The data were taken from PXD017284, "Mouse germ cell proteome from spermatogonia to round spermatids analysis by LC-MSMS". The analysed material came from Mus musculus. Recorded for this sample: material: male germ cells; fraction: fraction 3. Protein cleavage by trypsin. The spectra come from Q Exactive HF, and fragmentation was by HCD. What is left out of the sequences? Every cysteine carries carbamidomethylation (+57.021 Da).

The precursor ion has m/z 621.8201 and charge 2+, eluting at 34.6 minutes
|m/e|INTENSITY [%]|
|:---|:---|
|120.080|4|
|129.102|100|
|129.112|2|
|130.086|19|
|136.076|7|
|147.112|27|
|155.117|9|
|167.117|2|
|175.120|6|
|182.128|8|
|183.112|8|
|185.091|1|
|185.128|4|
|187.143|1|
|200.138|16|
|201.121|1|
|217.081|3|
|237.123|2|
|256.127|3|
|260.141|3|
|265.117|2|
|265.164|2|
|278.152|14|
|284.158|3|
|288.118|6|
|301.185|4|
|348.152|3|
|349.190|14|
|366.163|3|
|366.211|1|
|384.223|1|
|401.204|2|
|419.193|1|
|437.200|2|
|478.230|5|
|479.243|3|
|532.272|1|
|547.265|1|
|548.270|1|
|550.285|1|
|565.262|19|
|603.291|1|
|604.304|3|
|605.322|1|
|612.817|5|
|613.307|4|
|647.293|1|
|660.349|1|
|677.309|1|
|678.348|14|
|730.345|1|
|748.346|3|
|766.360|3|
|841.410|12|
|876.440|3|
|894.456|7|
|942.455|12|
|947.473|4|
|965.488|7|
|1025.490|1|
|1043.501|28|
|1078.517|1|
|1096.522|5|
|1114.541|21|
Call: KATTYLSEAMK, probability 99%
Molecular formula: C54H91N13O18S; Calculated monoisotopic mass: 1241.6326 Da; Matched intensity: 87%; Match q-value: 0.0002; Organism: Mus musculus
Labelled peaks:
y1 +K	147.112
y2 +M	278.152
y3 +A	349.190
y4 +E	478.230
y5 +S	565.262
y6 +L	678.348
y7 +Y	841.410
y8 +T	942.455
y9 +T	1043.501
y10 +A	1114.541
b2 +KA	200.138
b3 +T	301.185
b8	894.456
b9 +A	965.488
b10 +M	1096.522
y1-H2O	129.102
y1-NH3	130.086
y2-H2O	260.141
y9-H2O	1025.490
b2-H2O	182.128
b2-NH3	183.112
b3-NH3	284.158
b4-H2O	384.223
b5-NH3	548.270
b8-H2O	876.440
b9-H2O	947.473
b10-H2O	1078.517
prec-H2O²⁺	612.817
prec-NH3²⁺	613.307
int. LS	201.121
int. SE	217.081
int. TY-CO	237.123
int. TY	265.117
int. SEA	288.118
int. TTY-H2O	348.152
int. TTY	366.163
int. LSEA	401.204
int. ATTY	437.200
imm Y	136.076